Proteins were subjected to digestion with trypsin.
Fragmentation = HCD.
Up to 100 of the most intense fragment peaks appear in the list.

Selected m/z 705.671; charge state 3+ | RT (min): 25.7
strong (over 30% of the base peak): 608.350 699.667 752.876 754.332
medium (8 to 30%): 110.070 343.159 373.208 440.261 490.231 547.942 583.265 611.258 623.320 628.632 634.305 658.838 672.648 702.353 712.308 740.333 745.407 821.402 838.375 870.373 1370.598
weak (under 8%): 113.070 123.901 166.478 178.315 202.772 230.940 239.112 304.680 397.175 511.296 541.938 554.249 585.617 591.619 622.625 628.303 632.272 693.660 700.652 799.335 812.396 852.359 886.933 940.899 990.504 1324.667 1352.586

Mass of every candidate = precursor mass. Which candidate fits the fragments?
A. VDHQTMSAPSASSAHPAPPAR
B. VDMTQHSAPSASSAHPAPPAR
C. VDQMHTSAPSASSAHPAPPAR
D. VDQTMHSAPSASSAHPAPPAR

The answer is C. Matched b and y ions per candidate: 16 for A, 16 for B, 21 for C and 18 for D.

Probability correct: 0.99
Assigned peaks: imm(H) (110.070), internal HT (239.112), y6++ (304.680), b3 (343.159), y7++ (373.208), y4 (440.261), y5 (511.296), b11-H2O++ (554.249), a5 (583.265), y18+++ (591.619), y6 (608.350), b5 (611.258), y13++ (623.320), y19+++ (634.305), y14++ (658.838), y20+++ (672.648), p-H2O+++ (699.667), y15++ (702.353), b6 (712.308), y7 (745.407), y16++ (752.876), b15++ (754.332), b7 (799.335), y17-H2O++ (812.396), y17++ (821.402), b17++ (838.375), b8-H2O (852.359), b8 (870.373), y18++ (886.933), y10 (990.504), b14-H2O (1352.586), b14 (1370.598)